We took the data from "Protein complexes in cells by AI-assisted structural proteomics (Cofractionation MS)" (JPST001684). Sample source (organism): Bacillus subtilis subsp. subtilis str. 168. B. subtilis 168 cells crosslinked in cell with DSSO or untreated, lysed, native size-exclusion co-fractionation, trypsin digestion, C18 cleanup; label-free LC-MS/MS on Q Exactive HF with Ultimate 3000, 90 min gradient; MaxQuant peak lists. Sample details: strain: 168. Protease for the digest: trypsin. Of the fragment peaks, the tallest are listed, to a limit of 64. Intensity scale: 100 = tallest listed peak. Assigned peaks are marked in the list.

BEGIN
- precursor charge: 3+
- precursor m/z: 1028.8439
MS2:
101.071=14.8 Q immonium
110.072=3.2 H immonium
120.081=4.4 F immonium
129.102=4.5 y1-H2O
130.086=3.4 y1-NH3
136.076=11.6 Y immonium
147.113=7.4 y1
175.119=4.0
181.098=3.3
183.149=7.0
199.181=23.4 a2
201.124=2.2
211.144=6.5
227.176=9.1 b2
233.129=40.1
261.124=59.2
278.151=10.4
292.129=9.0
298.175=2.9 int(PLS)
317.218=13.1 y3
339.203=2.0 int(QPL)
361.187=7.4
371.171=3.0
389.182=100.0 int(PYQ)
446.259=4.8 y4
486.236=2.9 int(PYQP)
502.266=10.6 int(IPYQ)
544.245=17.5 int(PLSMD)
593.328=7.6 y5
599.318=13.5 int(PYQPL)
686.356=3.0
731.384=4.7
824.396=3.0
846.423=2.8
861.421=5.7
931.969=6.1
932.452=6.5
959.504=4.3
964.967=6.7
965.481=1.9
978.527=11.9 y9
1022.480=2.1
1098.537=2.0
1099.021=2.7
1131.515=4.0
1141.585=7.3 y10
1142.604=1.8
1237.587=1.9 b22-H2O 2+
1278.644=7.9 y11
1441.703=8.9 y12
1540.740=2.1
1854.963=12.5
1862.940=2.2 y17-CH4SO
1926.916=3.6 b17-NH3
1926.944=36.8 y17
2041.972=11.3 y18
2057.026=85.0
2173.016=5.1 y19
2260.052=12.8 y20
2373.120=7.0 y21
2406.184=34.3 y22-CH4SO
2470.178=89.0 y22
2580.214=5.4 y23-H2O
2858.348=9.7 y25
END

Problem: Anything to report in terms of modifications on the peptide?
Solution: Modified: yes (oxidation on M14).

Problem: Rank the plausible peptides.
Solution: IIPYQPLSMDPAAM[+15.9949]VYHYGQTVFEGLK
Match confidence: confident

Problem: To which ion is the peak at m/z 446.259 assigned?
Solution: Peak m/z 446.259 -> y4: the last 4 residues (EGLK), charge 1+.

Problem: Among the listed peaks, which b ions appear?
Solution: b2.

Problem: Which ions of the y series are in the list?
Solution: y1, y3, y4, y5, y9, y10, y11, y12, y17, y18, y19, y20, y21, y22 and y25.